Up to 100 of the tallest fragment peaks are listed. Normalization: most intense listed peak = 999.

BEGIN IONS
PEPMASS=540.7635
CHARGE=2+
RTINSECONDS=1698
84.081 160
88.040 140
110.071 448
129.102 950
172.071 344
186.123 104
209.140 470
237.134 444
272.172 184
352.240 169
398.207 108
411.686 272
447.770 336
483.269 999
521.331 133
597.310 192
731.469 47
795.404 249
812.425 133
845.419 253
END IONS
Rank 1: NGGGPTNPNPR
Confidence: 99%
Modified residues: none
Mass error: +1.5 ppm
Intensity explained: 34%
Cleavages seen: 5 of 10
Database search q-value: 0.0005
Organism: Pseudomonas putida
Precursor neutral mass: 1079.512 Da
Peak identities: 483.269 = y4 | 172.071 = b2 | 795.404 = y7 | 597.310 = y5 | 272.172 = y2 | 398.207 = y7^2

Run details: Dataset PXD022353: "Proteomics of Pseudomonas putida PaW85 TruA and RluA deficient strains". The specimen is from Pseudomonas putida KT2440. Sample conditions: strain: PaW85 (KT2440 isogenic); material: whole cells; genotype: rluA deletion; medium: M9 glucose + casamino acids; time: mid-log phase. Protein digestion was performed with trypsin. MS instrument: LTQ Orbitrap XL.